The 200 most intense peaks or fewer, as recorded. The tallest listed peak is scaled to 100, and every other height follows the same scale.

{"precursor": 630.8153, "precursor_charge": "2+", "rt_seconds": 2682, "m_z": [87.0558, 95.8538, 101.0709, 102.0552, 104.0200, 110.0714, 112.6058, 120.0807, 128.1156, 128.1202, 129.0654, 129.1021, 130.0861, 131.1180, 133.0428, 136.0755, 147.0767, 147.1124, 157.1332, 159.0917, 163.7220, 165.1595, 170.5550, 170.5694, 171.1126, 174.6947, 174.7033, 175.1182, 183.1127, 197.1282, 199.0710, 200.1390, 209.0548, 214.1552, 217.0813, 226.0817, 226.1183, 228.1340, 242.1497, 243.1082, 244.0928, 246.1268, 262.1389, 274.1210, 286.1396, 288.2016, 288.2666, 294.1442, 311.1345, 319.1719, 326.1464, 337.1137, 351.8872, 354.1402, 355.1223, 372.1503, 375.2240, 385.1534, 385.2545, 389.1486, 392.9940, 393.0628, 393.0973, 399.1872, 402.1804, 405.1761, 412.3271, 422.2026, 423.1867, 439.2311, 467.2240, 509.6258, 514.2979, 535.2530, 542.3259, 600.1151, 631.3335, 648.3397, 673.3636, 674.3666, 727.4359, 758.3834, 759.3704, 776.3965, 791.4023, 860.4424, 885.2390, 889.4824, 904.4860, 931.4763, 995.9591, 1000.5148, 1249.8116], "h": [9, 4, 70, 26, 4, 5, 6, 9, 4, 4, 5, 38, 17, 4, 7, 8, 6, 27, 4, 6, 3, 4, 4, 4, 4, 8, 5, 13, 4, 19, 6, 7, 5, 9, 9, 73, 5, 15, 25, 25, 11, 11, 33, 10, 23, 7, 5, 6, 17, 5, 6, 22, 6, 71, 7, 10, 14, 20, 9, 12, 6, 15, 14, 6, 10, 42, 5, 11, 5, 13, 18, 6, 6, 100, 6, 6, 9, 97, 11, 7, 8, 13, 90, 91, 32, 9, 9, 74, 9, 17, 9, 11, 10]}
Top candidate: ENQIQLC[Carbamidomethyl]LDK [near certain]
Formula: C52H89N15O19S
Theoretical neutral mass: 1259.6180 Da
Precursor mass error: -1.5 ppm
Share of listed intensity explained: 63%
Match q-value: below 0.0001
From protein: Nuclear movement protein related (A0A3Q0KLF0)
Assignments:
imm. N	87.0558
imm. Q	101.0709
a1	102.0552
y1-18	129.1021
y1-17	130.0861
imm. C(cam)	133.0428
y1	147.1124
internal QI-28	214.1552
b2-18	226.0817
internal QI	242.1497
internal NQ	243.1082
b2	244.0928
internal LC[Carbamidomethyl]-28	246.1268
y2	262.1389
internal LC[Carbamidomethyl]	274.1210
b3-18	354.1402
b3-17	355.1223
b3	372.1503
y3	375.2240
internal C[Carbamidomethyl]LD	389.1486
internal QLC[Carbamidomethyl]	402.1804
b4-18	467.2240
y4	535.2530
y5	648.3397
y6-18	758.3834
y6-17	759.3704
y6	776.3965
y7	889.4824
y8-17	1000.5148

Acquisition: The sample originates from Schistosoma mansoni. Recorded for this sample: material: esophageal fragment of adult worm; time: adult, 45 days after mouse infection. enzyme=trypsin. Mass spectrometer: Q Exactive HF.